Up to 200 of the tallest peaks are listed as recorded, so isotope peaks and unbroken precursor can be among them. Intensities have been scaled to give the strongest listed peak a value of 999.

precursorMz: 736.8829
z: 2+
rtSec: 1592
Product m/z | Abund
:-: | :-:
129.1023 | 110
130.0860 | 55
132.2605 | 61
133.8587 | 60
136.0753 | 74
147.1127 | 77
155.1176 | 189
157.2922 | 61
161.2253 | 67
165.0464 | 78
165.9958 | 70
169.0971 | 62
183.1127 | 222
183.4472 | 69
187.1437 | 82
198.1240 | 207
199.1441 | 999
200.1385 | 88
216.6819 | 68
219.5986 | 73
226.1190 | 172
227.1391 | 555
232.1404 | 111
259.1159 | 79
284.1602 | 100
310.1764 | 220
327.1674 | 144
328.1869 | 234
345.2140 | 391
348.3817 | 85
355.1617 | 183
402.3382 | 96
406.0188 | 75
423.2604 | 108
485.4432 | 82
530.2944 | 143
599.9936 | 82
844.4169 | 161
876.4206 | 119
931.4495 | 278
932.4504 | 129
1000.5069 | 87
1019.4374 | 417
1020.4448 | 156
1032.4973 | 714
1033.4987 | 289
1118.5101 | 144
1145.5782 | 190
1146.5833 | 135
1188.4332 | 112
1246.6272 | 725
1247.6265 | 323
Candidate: [Delta:H(2)C(2)]-TVTITSNAEGQPTK (low)
Precursor neutral mass: 1471.751 Da
Ion assignments: 147.1127 y1, 345.2140 y3, 530.2944 y5, 844.4169 y8, 931.4495 y9, 1032.4973 y10, 1145.5782 y11, 1246.6272 y12, 227.1391 b2, 328.1869 b3, 129.1023 y1-18, 130.0860 y1-17, 310.1764 b3-18, 423.2604 b4-18, 199.1441 a2, 198.1240 internal QP-28, 226.1190 internal QP, 327.1674 internal QPT, 932.4504 y9 isotope, 1033.4987 y10 isotope, 1146.5833 y11 isotope, 1247.6265 y12 isotope

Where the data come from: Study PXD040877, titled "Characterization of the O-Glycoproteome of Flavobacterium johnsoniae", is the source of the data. The sample comes from Flavobacterium johnsoniae UW101. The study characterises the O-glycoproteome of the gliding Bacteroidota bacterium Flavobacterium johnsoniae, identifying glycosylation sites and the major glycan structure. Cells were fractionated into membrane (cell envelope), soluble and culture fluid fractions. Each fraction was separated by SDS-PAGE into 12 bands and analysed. Recorded for this sample: strain: UW101; extract: SDS-PAGE gel bands, trypsin digest. The peptides come from proteins digested with trypsin. Recorded on Orbitrap Fusion Lumos.